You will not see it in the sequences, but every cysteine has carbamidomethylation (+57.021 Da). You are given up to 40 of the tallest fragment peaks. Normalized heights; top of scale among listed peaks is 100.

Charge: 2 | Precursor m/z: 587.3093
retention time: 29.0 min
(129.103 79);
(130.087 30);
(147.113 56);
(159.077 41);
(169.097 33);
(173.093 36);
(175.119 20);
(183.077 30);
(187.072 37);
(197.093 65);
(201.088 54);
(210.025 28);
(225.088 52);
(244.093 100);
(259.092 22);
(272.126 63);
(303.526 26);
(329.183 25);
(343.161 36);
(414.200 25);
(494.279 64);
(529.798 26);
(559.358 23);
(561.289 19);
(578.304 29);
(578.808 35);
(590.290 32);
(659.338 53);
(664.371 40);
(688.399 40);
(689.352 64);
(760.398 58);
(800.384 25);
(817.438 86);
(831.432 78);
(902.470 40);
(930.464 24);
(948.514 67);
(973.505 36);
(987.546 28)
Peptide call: DAGIEEGKNLK (confident, 99%)
Mods: none; Molecular formula: C49H84N14O19; Error: +0.3 ppm; Explained intensity: 41%; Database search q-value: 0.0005; Source protein: ABC transporter substrate-binding protein (KB449_26775, A0ABT6TNZ4); Residues: 83-93; Neutral mass: 1172.604 Da; Residues the ladder does not order: G7-K8, N9-L10
Assigned peaks:
y1-H2O+	129.103
y1-NH3+	130.087
y1+	147.113
a2+	159.077
b2+	187.072
b3+	244.093
y9++	494.279
y10++	529.798
y5+	559.358
p-H2O++	578.304
p-H2O++ M+1	578.808
y6+	688.399
b8+	800.384
y7+	817.438
y9+	987.546

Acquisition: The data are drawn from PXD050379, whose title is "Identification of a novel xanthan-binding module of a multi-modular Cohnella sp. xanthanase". The material is from Cohnella sp. A xanthan-degrading Cohnella sp. isolate from spoiled food thickener was grown on LB, glucose mineral medium or xanthan mineral medium. Culture supernatant secretomes (three biological replicates per medium) were compared by label-free proteomics to find xanthan-induced enzymes, leading to the xanthanase CspXan9 and its novel CBM66 xanthan-binding module. The digestion used trypsin. The peptide ions were fragmented by HCD; the mass spectrometer was Q Exactive HF.